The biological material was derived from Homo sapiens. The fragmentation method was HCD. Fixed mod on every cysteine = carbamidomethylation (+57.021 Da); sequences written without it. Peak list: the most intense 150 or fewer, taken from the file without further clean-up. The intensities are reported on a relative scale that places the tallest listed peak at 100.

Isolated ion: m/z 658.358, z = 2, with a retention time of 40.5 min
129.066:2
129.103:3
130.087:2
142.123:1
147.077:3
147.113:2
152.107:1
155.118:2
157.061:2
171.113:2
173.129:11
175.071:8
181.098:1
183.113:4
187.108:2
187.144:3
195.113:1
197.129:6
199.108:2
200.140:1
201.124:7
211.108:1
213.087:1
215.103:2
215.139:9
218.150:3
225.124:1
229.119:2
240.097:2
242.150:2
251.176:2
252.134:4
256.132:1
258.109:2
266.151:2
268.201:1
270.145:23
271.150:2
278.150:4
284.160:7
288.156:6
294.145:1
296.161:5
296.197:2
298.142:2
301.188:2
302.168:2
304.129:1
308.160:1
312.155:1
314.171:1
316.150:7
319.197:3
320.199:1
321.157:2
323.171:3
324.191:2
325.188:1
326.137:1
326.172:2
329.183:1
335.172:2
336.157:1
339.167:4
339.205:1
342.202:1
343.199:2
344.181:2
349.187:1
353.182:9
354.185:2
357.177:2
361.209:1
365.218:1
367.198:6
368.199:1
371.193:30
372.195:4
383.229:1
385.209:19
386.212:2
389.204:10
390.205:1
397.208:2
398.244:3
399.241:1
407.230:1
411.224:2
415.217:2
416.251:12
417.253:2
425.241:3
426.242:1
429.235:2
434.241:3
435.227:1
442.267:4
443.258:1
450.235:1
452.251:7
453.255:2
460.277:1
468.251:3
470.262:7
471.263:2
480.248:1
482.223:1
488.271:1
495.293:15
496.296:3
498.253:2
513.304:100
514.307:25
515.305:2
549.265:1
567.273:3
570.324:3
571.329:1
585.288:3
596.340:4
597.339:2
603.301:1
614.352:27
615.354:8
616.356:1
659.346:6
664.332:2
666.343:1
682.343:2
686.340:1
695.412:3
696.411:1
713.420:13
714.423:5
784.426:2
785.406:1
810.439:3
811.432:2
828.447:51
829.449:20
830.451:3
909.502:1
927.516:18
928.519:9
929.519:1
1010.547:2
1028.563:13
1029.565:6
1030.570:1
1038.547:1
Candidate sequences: {"SSLTVDVTPPTAK": "very strong"}
Mods: none; Theoretical neutral mass: 1314.7031 Da; Bonds covered: 11 of 12; Protein match: Golgi reassembly-stacking protein 2 (GORASP2, Q9H8Y8); Residues the ladder does not order: none
Peak annotations: 147.113 y1 +K, 218.150 y2 +A, 319.197 y3 +T, 416.251 y4 +P, 513.304 y5 +P, 614.352 y6 +T, 713.420 y7 +V, 828.447 y8 +D, 927.516 y9 +V, 1028.563 y10 +T, 175.071 b2 +SS, 288.156 b3 +L, 389.204 b4 +T, 488.271 b5 +V, 603.301 b6 +D, 129.103 y1-H2O, 130.087 y1-NH3, 200.140 y2-H2O, 201.124 y2-NH3, 301.188 y3-H2O, 302.168 y3-NH3, 398.244 y4-H2O, 495.293 y5-H2O, 596.340 y6-H2O, 695.412 y7-H2O, 810.439 y8-H2O, 909.502 y9-H2O, 1010.547 y10-H2O, 157.061 b2-H2O, 270.145 b3-H2O, 371.193 b4-H2O, 470.262 b5-H2O, 585.288 b6-H2O, 785.406 b8-H2O, 147.077 a2, 361.209 a4, 460.277 a5, 171.113 TP-CO internal, 181.098 TP-H2O internal, 187.108 VD-CO internal, 187.144 LT-CO internal, 195.113 PP internal, 197.129 LT-H2O internal, 199.108 TP internal, 215.103 VD internal, 215.139 LT internal, 278.150 TPP-H2O internal, 296.161 TPP internal, 298.142 TVD-H2O internal, 314.171 VDV internal, 316.150 TVD internal, 367.198 PPTA internal, 397.208 TPPT internal, 415.217 TVDV internal, 429.235 LTVD internal, 271.150 b3-H2O 13C, 320.199 y3 13C, 368.199 PPTA internal 13C, 372.195 b4-H2O 13C, 390.205 b4 13C, 417.253 y4 13C, 471.263 b5-H2O 13C, 496.296 y5-H2O 13C, 514.307 y5 13C, 515.305 y5 13C2, 597.339 y6-H2O 13C, 615.354 y6 13C, 616.356 y6 13C2, 696.411 y7-H2O 13C, 714.423 y7 13C, 829.449 y8 13C, 830.451 y8 13C2, 928.519 y9 13C, 929.519 y9 13C2, 1029.565 y10 13C, 1030.570 y10 13C2